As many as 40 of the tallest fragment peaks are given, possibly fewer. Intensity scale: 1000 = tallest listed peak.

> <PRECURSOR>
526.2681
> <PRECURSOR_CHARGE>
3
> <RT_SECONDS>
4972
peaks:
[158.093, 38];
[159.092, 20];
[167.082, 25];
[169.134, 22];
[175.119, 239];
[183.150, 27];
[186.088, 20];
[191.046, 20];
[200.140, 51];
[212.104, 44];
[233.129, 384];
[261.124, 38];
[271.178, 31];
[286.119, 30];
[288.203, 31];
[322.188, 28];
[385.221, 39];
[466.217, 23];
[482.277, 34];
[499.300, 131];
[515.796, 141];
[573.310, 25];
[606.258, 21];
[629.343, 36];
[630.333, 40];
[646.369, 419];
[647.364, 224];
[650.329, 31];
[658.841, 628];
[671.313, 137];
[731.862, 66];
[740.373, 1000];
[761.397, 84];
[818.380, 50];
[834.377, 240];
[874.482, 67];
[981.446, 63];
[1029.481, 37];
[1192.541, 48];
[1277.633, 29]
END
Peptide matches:
- PYGNDRLDFPNIR [0.99]
Modified residues: none | Intensity explained: 77% | Bond coverage: 11 of 12 | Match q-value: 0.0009
Interpreted peaks: 175.119 [y1]; 288.203 [y2]; 499.300 [y4]; 646.369 [y5]; 761.397 [y6]; 874.482 [y7]; 515.796 [y8²⁺]; 573.310 [y9²⁺]; 630.333 [y10²⁺]; 658.841 [y11²⁺]; 740.373 [y12²⁺]; 261.124 [b2]; 466.217 [b8²⁺]; 158.093 [y1-NH3]; 271.178 [y2-NH3]; 385.221 [y3-NH3]; 482.277 [y4-NH3]; 629.343 [y5-NH3]; 650.329 [y11-NH3²⁺]; 731.862 [y12-NH3²⁺]; 233.129 [a2]; 212.104 [internal-PN]

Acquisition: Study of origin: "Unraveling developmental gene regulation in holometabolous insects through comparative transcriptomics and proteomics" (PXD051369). Source organism: Bombyx mori. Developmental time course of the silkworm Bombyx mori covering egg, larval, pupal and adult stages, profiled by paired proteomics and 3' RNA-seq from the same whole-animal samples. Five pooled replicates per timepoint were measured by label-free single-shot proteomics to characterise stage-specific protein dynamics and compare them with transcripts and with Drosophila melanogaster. Sample details: material: whole animal; time: pupa, day 3 post-pupation; stage: pupa. Enzyme used for proteolysis: trypsin. Data were collected with HCD fragmentation on Orbitrap Exploris 480.